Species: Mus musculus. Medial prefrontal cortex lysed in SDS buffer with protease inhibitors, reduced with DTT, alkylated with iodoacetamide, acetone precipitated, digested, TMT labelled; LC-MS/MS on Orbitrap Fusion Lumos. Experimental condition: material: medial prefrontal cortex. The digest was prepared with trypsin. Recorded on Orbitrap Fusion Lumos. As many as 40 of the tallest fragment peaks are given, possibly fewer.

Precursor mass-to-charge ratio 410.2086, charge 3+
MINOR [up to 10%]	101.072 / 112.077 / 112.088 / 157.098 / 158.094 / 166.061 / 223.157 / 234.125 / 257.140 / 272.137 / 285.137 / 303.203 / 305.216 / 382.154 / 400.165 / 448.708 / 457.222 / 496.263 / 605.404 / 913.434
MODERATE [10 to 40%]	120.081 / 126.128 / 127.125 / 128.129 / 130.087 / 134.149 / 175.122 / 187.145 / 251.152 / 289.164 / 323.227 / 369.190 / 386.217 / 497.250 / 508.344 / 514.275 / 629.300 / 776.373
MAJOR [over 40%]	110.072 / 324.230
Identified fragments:
- 101.072: imm(Q)
- 110.072: imm(H)
- 112.088: imm(R-NH3)
- 120.081: imm(F)
- 158.094: y(1)-NH3
- 175.122: y(1)
- 223.157: internal LH-CO
- 251.152: internal LH
- 257.140: internal HF-CO
- 272.137: y(2)-NH3
- 285.137: internal HF
- 289.164: y(2)
- 369.190: y(3)-NH3
- 386.217: y(3)
- 400.165: internal HFD
- 448.708: y(7)-NH3++
- 457.222: y(7)++
- 496.263: y(4)-H2O
- 497.250: y(4)-NH3
- 514.275: y(4)
- 629.300: y(5)
- 776.373: y(6)
- 913.434: y(7)
Proposed sequence: TTLHFDQPNR - 0.99
Formula: C53H81N17O17 | Calculated mass: 1227.5996 Da | Share of listed intensity explained: 55% | Cleavages seen: 7 of 9 | Organism: Mus musculus | Stretches of unproven order: T1-L3